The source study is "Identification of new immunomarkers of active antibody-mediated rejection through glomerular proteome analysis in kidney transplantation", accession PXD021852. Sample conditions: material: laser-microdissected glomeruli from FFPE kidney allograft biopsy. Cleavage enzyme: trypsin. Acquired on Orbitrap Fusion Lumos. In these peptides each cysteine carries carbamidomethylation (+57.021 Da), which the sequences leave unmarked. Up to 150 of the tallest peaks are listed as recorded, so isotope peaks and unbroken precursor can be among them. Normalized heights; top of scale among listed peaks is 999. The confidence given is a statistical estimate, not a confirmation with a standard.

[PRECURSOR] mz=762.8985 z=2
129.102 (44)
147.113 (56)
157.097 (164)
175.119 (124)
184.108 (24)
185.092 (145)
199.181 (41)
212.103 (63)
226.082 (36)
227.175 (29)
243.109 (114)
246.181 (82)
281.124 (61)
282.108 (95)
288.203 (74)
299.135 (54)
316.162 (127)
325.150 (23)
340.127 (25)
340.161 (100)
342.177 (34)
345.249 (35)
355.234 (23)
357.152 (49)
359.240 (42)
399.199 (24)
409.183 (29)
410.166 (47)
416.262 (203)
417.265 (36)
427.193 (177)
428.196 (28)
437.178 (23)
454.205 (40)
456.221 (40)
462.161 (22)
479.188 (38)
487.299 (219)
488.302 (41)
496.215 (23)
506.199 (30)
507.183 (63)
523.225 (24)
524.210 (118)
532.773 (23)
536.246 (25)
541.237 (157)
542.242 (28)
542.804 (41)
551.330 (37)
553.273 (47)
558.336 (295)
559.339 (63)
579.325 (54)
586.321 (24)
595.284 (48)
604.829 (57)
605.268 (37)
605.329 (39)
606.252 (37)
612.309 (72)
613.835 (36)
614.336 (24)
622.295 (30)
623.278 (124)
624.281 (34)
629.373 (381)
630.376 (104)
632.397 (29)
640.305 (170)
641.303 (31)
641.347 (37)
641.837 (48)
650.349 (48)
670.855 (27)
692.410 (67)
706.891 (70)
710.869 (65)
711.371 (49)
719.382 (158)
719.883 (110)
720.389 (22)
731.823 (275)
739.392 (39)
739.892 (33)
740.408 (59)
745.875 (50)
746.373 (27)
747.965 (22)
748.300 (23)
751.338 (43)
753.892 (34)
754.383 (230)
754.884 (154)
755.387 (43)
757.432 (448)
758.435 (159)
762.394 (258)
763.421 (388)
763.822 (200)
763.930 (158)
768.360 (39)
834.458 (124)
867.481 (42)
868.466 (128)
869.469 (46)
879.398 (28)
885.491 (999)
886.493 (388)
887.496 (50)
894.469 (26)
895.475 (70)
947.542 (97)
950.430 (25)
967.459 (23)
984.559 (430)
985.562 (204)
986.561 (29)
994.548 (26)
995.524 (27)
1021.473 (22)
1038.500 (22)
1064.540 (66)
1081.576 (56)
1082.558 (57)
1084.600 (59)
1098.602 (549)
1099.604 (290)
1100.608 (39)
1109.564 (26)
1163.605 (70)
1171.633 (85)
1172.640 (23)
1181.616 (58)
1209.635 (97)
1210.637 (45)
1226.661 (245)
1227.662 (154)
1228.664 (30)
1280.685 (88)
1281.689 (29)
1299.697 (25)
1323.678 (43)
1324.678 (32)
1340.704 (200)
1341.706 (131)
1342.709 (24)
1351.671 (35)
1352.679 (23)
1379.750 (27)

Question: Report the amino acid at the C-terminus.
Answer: Arginine, symbol R.

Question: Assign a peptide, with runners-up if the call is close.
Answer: SPNQNVQQAAAGALR (almost certain)

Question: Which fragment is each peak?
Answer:
157.097	a2
175.119	y1
184.108	internal-PN-28
185.092	b2
212.103	internal-PN
243.109	internal-NQ
281.124	b3-18
282.108	b3-17
288.203	y2
299.135	b3
340.161	internal-PNQ
342.177	internal-QNV
357.152	internal-NQN
359.240	y3
399.199	a4
409.183	b4-18
410.166	b4-17
416.262	y4
417.265	y4+i
427.193	b4
428.196	b4+i
454.205	internal-PNQN
456.221	internal-NQNV
487.299	y5
488.302	y5+i
523.225	b5-18
524.210	b5-17
541.237	b5
542.242	b5+i
553.273	internal-PNQNV
558.336	y6
559.339	y6+i
612.309	a6
613.835	y12^2
614.336	y12^2+i
622.295	b6-18
623.278	b6-17
624.281	b6-17+i
629.373	y7
630.376	y7+i
640.305	b6
641.303	b6+i
670.855	y13^2
710.869	y14-17^2
711.371	y14-17^2+i
719.382	y14^2
719.883	y14^2+i
720.389	y14^2+2i
740.408	y8-17
751.338	b7-17
753.892	precursor-18^2
754.383	precursor-17^2
754.884	precursor-17^2+i
755.387	precursor-17^2+2i
757.432	y8
758.435	y8+i
768.360	b7
868.466	y9-17
869.469	y9-17+i
879.398	b8-17
885.491	y9
886.493	y9+i
887.496	y9+2i
950.430	b9-17
967.459	b9
984.559	y10
985.562	y10+i
986.561	y10+2i
1021.473	b10-17
1038.500	b10
1081.576	y11-17
1098.602	y11
1099.604	y11+i
1100.608	y11+2i
1209.635	y12-17
1210.637	y12-17+i
1226.661	y12
1227.662	y12+i
1228.664	y12+2i
1323.678	y13-17
1324.678	y13-17+i
1340.704	y13
1341.706	y13+i
1342.709	y13+2i

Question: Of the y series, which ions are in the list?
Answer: y1, y2, y3, y4, y5, y6, y7, y8, y9, y10, y11, y12, y13 and y14.

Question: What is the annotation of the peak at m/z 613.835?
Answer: At m/z 613.835 the ion is y12^2, which denotes the last 12 residues (QNVQQAAAGALR), charge 2+.